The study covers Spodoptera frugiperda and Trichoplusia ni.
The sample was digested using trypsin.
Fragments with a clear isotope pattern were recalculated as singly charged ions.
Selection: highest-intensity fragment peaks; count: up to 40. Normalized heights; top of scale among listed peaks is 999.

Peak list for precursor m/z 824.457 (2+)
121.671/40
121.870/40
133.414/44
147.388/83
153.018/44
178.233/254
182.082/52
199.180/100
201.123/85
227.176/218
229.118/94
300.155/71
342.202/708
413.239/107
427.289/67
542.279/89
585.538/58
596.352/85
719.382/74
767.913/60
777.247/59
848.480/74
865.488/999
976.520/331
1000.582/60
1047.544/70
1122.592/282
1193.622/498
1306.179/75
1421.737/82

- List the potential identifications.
  LLDIAEQPATHAQIK 99%

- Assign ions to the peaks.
  y5 596.352
y8 865.488
y10 1122.592
y11 1193.622
y13 1421.737
y14++ 767.913
b2 227.176
b3 342.202
y9-NH3 976.520
a2 199.180
int(LD-CO) 201.123
int(LD) 229.118
int(DIA) 300.155
int(LDIA) 413.239

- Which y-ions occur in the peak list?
  y5, y8, y10, y11, y13 and y14.

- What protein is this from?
  Negative elongation factor A (LOC113507218, A0A7E5WYD8, Trichoplusia ni), residues 246 to 260.

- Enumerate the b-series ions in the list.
  b2 and b3.